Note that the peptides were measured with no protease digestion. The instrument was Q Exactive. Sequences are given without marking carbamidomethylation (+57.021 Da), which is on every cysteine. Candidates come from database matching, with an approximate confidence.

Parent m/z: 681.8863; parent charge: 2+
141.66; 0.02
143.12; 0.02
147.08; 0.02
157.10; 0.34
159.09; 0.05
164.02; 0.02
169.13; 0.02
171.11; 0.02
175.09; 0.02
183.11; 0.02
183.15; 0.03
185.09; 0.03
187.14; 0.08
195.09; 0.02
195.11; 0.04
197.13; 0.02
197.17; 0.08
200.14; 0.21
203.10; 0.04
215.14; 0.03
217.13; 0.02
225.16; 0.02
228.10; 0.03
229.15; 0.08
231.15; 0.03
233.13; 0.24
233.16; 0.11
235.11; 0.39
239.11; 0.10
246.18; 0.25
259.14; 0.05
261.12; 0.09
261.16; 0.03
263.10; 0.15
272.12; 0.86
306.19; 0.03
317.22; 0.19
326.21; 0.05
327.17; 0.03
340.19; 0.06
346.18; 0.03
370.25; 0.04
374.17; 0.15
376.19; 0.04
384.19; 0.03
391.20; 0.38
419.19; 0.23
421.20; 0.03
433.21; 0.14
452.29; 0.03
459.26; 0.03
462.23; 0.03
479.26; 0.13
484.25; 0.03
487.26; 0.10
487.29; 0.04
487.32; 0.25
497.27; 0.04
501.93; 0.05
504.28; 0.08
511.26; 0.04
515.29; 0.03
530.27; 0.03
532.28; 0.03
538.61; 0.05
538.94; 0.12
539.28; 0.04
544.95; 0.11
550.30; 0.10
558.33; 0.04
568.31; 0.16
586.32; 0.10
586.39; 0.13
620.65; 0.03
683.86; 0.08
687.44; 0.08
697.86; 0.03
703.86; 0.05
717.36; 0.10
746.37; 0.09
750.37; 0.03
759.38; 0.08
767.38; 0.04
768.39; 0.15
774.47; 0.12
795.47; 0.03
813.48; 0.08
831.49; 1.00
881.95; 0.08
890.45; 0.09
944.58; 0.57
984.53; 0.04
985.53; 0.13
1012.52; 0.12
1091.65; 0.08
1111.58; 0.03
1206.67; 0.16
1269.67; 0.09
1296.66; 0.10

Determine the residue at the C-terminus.
Residue: valine (V).

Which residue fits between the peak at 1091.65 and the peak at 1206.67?
Gap of 115.02 observed, consistent with residue mass 115.03 for aspartate (D).

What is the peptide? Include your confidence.
GVDFIGSTVGLAKV
Assignment confidence: 99%

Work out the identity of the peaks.
143.12 -> internal-IG-CO | 157.10 -> b2 | 171.11 -> internal-IG | 200.14 -> internal-AK | 229.15 -> y2-NH3 | 233.16 -> internal-FI-CO | 235.11 -> internal-DF-CO | 246.18 -> y2 | 261.16 -> internal-FI | 263.10 -> internal-DF | 272.12 -> b3 | 317.22 -> y3 | 370.25 -> internal-GLAK | 376.19 -> internal-DFI | 391.20 -> a4 | 419.19 -> b4 | 433.21 -> internal-DFIG | 487.32 -> y5 | 504.28 -> a5 | 532.28 -> b5 | 586.39 -> y6 | 687.44 -> y7 | 774.47 -> y8 | 813.48 -> y9-H2O | 831.49 -> y9 | 944.58 -> y10 | 1091.65 -> y11 | 1206.67 -> y12

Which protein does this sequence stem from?
Disintegrin and metalloproteinase domain-containing protein 8 (Adam8, Q05910, Mus musculus), residues 288 to 301.

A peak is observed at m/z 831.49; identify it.
For m/z 831.49, the assignment is y9: the last 9 residues (GSTVGLAKV), charge 1+.

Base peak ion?
Ion y9 is the peak at m/z 831.49: the last 9 residues (GSTVGLAKV), charge 1+.